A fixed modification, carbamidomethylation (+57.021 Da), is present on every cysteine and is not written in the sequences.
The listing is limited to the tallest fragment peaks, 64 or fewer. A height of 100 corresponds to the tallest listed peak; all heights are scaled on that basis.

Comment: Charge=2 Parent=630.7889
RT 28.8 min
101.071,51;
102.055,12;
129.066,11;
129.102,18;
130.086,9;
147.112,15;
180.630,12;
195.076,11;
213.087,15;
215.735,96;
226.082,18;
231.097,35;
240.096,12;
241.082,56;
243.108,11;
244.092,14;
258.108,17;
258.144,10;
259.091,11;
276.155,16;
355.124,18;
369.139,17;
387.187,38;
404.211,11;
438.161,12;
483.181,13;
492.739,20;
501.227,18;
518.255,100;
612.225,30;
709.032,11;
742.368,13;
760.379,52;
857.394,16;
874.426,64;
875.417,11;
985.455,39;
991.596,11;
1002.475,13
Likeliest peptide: EEQNELNQEK [confident]
Modified residues: none; Chemical formula: C50H81N15O23; Explained intensity: 78%; Cleavages seen: 7 of 9; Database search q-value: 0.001
Marked peaks:
101.071,51 imm(Q);
102.055,12 a1;
129.066,11 ?;
129.102,18 y1-18;
130.086,9 y1-17;
147.112,15 y1;
180.630,12 ?;
195.076,11 ?;
213.087,15 ?;
215.735,96 ?;
226.082,18 int(NE-18);
231.097,35 a2;
240.096,12 int(EQ-18);
241.082,56 b2-18;
243.108,11 int(QN);
244.092,14 int(NE);
258.108,17 int(EQ);
258.144,10 y2-18;
259.091,11 b2;
276.155,16 y2;
355.124,18 ?;
369.139,17 b3-18;
387.187,38 y3-17;
404.211,11 y3;
438.161,12 ?;
483.181,13 b4-18;
492.739,20 y8-18^2;
501.227,18 y4-17;
518.255,100 y4;
612.225,30 b5-18;
709.032,11 ?;
742.368,13 y6-18;
760.379,52 y6;
857.394,16 y7-17;
874.426,64 y7;
875.417,11 ?;
985.455,39 y8-17;
991.596,11 ?;
1002.475,13 y8

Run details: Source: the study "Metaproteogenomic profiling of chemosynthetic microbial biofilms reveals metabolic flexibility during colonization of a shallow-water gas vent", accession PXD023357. The sample: organism: microbial mat metagenome (Epsilon- and Gammaproteobacteria); material: filamentous microbial biofilm; setting: shallow-water marine gas vent, about 3 m depth; extract: total protein, Laemmli buffer and urea, in-gel trypsin digest; method: label-free nanoLC-MS/MS, C18, Q Exactive HF, data-dependent acquisition. Proteolytic enzyme: trypsin.